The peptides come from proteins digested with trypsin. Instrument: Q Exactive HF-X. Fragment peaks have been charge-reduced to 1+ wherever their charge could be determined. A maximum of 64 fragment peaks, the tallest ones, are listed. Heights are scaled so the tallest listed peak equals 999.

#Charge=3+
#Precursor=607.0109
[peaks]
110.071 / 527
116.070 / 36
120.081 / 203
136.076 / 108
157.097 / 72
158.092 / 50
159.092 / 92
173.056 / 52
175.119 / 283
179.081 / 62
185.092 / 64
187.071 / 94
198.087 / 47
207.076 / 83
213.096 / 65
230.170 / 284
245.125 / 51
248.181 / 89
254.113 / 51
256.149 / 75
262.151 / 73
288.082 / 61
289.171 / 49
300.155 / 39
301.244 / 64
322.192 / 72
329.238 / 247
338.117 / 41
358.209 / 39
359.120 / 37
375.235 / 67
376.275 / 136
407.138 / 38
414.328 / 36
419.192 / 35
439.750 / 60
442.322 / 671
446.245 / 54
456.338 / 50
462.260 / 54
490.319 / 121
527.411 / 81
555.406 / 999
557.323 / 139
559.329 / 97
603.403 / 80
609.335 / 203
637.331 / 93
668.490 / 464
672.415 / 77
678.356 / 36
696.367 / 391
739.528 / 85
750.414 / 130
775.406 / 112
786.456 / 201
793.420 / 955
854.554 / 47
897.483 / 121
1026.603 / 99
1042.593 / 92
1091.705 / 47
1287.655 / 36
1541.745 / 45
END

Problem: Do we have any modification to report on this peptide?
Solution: Yes. On the peptide: a TMT 6/10/11-plex tag on the N-terminus.

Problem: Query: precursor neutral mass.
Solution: Subtract 1.00728 from the m/z and multiply the result by 3: 1818.011 Da.

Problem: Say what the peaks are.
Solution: 120.08 imm(F); 157.10 internal-PS-CO; 158.09 y1-NH3; 173.06 internal-DG; 175.12 y1; 185.09 internal-PS; 187.07 internal-AD; 230.17 tag ion; 245.13 y2-NH3; 262.15 y2; 288.08 internal-DGD; 300.16 internal-LAD; 301.24 a1; 329.24 b1; 358.21 y3-NH3; 359.12 internal-ADGD; 375.24 y3; 414.33 a2; 419.19 internal-PSSF; 442.32 b2; 527.41 a3; 555.41 b3; 609.34 y5; 668.49 b4; 678.36 y6-H2O; 696.37 y6; 739.53 b5; 775.41 y7-H2O; 793.42 y7; 854.55 b6; 1026.60 b8

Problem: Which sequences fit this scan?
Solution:
- (tmt)-VLILADGDPSSFLSR: near certain

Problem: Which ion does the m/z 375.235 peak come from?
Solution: The peak at m/z 375.235 comes from y3, that is, the last 3 residues (LSR), charge 1+.

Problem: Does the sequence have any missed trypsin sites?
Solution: Missed sites: 0.

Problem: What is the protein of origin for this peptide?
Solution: Spermatogenesis-associated protein 20 (SPATA20, Q8TB22), residues 731 to 745.

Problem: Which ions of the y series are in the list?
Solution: y1, y2, y3, y5, y6 and y7.